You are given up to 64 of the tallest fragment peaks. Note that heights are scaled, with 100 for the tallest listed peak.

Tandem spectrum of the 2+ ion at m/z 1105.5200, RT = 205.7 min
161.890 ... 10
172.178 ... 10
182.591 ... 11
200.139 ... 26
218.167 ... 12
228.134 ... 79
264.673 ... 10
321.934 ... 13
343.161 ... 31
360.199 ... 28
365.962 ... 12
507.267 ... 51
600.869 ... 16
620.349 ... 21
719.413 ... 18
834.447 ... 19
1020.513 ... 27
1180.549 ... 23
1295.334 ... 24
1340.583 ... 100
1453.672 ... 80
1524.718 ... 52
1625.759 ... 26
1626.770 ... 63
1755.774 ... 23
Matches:
1) NLDLETAIC[Carbamidomethyl]C[Carbamidomethyl]WDVLFGQR: 0.99
Modified residues: carbamidomethylation on C9 and carbamidomethylation on C10; Error: -1.9 ppm; Protein: Defective in cullin neddylation protein 1 (dcn-1, Q9U3C8); Location: 176-193; Precursor neutral mass: 2209.025 Da
Matched peaks:
161.890 ... 10 ?
172.178 ... 10 ?
182.591 ... 11 ?
200.139 ... 26 a2
218.167 ... 12 ?
228.134 ... 79 b2
264.673 ... 10 ?
321.934 ... 13 ?
343.161 ... 31 b3
360.199 ... 28 y3
365.962 ... 12 ?
507.267 ... 51 y4
600.869 ... 16 ?
620.349 ... 21 y5
719.413 ... 18 y6
834.447 ... 19 y7
1020.513 ... 27 ?
1180.549 ... 23 y9
1295.334 ... 24 ?
1340.583 ... 100 y10
1453.672 ... 80 y11
1524.718 ... 52 y12
1625.759 ... 26 y13
1626.770 ... 63 ?
1755.774 ... 23 ?

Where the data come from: Source species: Caenorhabditis elegans. Sample details: material: whole worms; extract: tryptic digest of worm lysate. Enzyme: trypsin. Data acquired on Q Exactive.